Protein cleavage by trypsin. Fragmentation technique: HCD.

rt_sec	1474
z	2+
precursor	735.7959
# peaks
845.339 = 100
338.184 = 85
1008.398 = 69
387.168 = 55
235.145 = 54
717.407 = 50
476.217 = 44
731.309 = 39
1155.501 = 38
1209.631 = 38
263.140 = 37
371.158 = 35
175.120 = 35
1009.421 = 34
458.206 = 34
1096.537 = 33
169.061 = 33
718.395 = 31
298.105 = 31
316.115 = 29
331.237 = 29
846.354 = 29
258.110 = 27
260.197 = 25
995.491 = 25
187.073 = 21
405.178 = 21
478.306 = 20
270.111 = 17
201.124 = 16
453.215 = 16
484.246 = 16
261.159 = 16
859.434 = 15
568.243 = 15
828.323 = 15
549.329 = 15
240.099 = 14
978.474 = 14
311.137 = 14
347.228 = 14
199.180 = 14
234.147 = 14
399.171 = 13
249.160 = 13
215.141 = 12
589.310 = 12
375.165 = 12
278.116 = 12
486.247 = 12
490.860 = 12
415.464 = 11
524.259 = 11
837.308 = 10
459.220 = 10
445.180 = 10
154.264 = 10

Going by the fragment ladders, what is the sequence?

Precursor (2+) at m/z 735.7959: neutral mass 1469.577 Da.

y series | from C-terminus | start H2O + H+ (19.018):
y1 175.120: +156.102 = R
y2 338.184: +163.064 = Y
y3 453.215: +115.031 = D
y4 568.243: +115.028 = D
y5 731.309: +163.066 = Y
y6 845.339: +114.030 = N
y7 1008.398: +163.059 = Y
Interval from the last y ion to the full peptide (MH+): 462.19 = an unresolved gap

The b-ion series, read from the N-terminus, with a start of 1.007 (one proton):
b 187.073: +186.066 = a gap (could be W, or A + D, or E + G, in either order)
b 316.115: +129.042 = E

Given the precursor mass, the b ion at 316.115 and the y ion at 1008.398 break bonds that are 147.08 apart: F

Result: <186.066>EFYNYDDYR, incomplete where a mass is shown.

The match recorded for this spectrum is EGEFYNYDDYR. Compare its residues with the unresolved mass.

186.066: EG, 186.064 by calculation
The whole peptide comes to 1469.574 Da, against 1469.577 measured.

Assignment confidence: almost certain, 99%
Peak assignments: 169.061 (b(2)-H2O), 175.120 (y(1)), 187.073 (b(2)), 298.105 (b(3)-H2O), 316.115 (b(3)), 338.184 (y(2)), 445.180 (b(4)-H2O), 453.215 (y(3)), 568.243 (y(4)), 731.309 (y(5)), 828.323 (y(6)-NH3), 845.339 (y(6)), 1008.398 (y(7)), 1155.501 (y(8))